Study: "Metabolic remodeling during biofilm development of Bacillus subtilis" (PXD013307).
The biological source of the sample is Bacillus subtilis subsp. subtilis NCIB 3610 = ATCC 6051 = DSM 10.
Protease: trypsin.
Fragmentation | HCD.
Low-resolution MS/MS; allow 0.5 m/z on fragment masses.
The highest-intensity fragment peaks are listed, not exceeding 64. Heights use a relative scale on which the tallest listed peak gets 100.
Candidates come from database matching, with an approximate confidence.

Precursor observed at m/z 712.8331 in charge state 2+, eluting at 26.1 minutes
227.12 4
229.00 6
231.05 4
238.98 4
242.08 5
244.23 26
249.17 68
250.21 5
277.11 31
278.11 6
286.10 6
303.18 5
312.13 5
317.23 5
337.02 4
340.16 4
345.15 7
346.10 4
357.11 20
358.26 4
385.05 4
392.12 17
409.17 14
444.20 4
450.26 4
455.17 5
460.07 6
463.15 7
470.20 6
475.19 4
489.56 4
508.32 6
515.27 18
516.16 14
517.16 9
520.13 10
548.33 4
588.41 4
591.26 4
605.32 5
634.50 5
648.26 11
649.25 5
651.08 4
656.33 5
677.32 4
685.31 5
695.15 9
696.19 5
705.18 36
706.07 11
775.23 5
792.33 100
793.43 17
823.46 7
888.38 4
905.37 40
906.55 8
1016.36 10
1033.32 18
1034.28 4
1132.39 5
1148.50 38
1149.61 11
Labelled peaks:
303.18: y2+ +QR
463.15: y3+ +C(+57.02)
591.26: y4+ +Q
648.26: y5+ +G
705.18: y6+ +G
792.33: y7+ +S
905.37: y8+ +L
1033.32: y9+ +Q
1148.50: y10+ +D
277.11: b2+ +YL
392.12: b3+ +D
520.13: b4+ +Q
286.10: y2-NH3+
775.23: y7-NH3+
888.38: y8-NH3+
1016.36: y9-NH3+
249.17: a2+
605.32: a5+
649.25: y5+ M+1
706.07: y6+ M+1
793.43: y7+ M+1
906.55: y8+ M+1
1034.28: y9+ M+1
1149.61: y10+ M+1
Match: YLDQLSGGQC(+57.02)QR
How sure: firm, 99%
Elemental formula: C58H93N19O21S
Calculated mass: 1423.6514 Da
Error: +0.2 ppm
Share of listed intensity explained: 64%
Backbone bonds with an ion: 9 of 11
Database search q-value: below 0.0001
Measured neutral mass: 1423.652 Da